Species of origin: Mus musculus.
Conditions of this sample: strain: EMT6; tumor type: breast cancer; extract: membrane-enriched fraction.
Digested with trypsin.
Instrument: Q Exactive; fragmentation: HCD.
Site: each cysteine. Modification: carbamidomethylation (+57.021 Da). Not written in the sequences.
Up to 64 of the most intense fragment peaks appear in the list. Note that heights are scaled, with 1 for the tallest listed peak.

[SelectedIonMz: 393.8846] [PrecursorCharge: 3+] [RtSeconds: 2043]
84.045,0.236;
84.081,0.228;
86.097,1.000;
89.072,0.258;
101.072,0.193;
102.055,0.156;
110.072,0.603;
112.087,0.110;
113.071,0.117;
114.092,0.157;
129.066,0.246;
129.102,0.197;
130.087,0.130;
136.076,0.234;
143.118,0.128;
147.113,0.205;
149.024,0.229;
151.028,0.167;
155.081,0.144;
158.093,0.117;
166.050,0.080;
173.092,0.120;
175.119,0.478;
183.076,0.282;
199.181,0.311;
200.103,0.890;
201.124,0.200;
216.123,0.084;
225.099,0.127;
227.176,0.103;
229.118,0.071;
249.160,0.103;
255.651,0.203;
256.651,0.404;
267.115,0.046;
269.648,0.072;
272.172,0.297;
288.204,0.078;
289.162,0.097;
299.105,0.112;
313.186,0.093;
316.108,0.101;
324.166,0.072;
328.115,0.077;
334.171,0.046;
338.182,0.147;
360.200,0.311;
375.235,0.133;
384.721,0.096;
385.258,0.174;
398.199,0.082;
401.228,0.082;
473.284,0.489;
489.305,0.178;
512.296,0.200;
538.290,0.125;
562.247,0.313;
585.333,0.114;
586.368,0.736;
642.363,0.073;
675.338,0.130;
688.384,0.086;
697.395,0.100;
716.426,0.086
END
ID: RFPHEQPLR
Match confidence: near certain
Close rivals: -
Modified residues: none; Calculated monoisotopic mass: 1178.6309 Da; Precursor error: +0.9 ppm; Explained intensity: 28%; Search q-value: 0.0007; Source protein: Large ribosomal subunit protein mL38 (Mrpl38, Q8K2M0); Location: 356-364; Taxon: Mus musculus; Observed mass: 1178.632 Da; Residues the ladder does not order: R1-P3
Marked peaks:
| m/z | ion |
|---|---|
| 84.05 | imm(E-H2O) |
| 86.10 | imm(L/I) |
| 101.07 | imm(Q) |
| 102.06 | imm(E) |
| 110.07 | imm(H) |
| 112.09 | imm(R-NH3) |
| 158.09 | y_1-NH3 |
| 175.12 | y_1 |
| 269.65 | b_4++ |
| 288.20 | y_2 |
| 334.17 | b_5++ |
| 385.26 | y_3 |
| 398.20 | b_6++ |
| 401.23 | b_3 |
| 538.29 | b_4 |
| 642.36 | y_5 |